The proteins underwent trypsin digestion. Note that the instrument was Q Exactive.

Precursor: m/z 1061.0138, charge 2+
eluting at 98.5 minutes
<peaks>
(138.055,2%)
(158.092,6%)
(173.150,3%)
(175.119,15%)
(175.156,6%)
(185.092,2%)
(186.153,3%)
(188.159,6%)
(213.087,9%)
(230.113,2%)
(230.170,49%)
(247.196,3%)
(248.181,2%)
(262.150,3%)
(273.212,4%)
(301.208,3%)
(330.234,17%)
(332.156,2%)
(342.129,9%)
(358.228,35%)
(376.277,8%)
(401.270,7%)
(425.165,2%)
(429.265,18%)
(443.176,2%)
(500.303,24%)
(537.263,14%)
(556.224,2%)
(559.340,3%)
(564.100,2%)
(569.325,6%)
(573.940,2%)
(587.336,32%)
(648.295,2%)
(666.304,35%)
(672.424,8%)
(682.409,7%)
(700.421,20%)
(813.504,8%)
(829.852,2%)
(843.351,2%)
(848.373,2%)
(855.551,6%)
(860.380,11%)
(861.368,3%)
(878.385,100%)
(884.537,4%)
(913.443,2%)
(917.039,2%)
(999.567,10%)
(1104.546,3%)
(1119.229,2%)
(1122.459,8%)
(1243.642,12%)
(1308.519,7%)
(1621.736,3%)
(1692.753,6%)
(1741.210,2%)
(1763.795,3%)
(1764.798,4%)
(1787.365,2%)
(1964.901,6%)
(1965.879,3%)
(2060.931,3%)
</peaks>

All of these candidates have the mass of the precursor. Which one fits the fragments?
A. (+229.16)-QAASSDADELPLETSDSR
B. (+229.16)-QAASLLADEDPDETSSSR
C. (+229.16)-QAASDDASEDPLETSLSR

Answer: B
b and y ion matches: 9 for A, 18 for B and 9 for C.

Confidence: near certain
Identified fragments: 158.092: y1-17, 175.119: y1, 185.092: internal-DP-28, 213.087: internal-DP, 230.113: internal-AAS, 230.170: intact tag, 262.150: y2, 330.234: a1, 332.156: y3-17, 342.129: internal-EDP, 358.228: b1, 401.270: a2, 429.265: b2, 443.176: internal-PDET, 500.303: b3, 537.263: y5, 559.340: a4, 569.325: b4-18, 587.336: b4, 648.295: y6-18, 666.304: y6, 672.424: a5, 682.409: b5-18, 700.421: b5, 813.504: b6, 860.380: y8-18, 878.385: y8, 884.537: b7, 999.567: b8, 1122.459: y10, 1243.642: b10, 1308.519: y12, 1692.753: y16, 1763.795: y17, 1764.798: y17+i